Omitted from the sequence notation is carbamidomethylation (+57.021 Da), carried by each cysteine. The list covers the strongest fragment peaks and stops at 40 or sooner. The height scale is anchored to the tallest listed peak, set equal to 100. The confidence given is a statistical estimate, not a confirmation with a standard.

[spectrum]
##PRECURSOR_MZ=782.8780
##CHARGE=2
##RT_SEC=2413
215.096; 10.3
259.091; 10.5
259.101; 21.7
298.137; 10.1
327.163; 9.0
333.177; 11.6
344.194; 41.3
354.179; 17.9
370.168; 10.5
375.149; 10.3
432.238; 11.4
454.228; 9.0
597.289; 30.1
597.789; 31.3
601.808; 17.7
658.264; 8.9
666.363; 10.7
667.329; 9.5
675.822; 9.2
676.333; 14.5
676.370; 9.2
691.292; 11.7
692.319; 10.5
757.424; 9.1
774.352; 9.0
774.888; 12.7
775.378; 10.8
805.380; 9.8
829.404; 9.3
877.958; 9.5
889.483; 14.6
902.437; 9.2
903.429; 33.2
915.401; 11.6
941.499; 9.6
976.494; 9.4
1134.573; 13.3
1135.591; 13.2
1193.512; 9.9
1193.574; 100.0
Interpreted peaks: b_3 = 259.101, b_4-H2O = 354.179, y_10²⁺ = 597.289, y_10²⁺ iso1 = 597.789, internal PTETDF = 691.292, precursor-NH3²⁺ = 774.352, b_9 = 915.401, y_10 = 1193.574
Interpretation: NSGIPTETDFINEK
Probability: 60%
Also possible: another sequence or form 40%
Precursor neutral mass: 1563.741 Da

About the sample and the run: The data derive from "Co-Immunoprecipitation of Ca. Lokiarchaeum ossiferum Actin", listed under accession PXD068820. Organism: Candidatus Lokiarchaeum ossiferum. Experimental condition: material: formaldehyde-crosslinked cell lysate; treatment: anti-Lokiactin antibody pull-down; extract: immunoprecipitation, on-bead digest. The proteins had been digested by trypsin. These spectra were measured on timsTOF HT.